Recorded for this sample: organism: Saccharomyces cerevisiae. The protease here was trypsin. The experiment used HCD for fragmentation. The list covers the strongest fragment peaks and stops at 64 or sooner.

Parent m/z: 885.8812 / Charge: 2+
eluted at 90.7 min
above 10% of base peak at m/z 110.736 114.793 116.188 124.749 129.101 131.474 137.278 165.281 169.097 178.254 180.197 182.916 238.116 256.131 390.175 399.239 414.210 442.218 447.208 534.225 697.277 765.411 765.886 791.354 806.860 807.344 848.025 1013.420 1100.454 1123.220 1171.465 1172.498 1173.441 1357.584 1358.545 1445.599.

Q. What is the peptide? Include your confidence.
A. GTPASWASMNAYSGHSF (0.99)

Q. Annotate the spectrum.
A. 238.12 b3-H2O; 256.13 b3; 390.18 y3; 447.21 y4; 534.23 y5; 806.86 y15 2+; 1013.42 y9; 1100.45 y10; 1171.47 y11; 1357.58 y12

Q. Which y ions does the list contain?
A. y3, y4, y5, y9, y10, y11, y12 and y15.

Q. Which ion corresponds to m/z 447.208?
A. That peak, m/z 447.208, is y4: the last 4 residues (GHSF), charge 1+.

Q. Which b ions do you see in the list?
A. b3.

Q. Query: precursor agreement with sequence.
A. Taking 885.8807 as the calculated m/z, the error equals +0.6 ppm.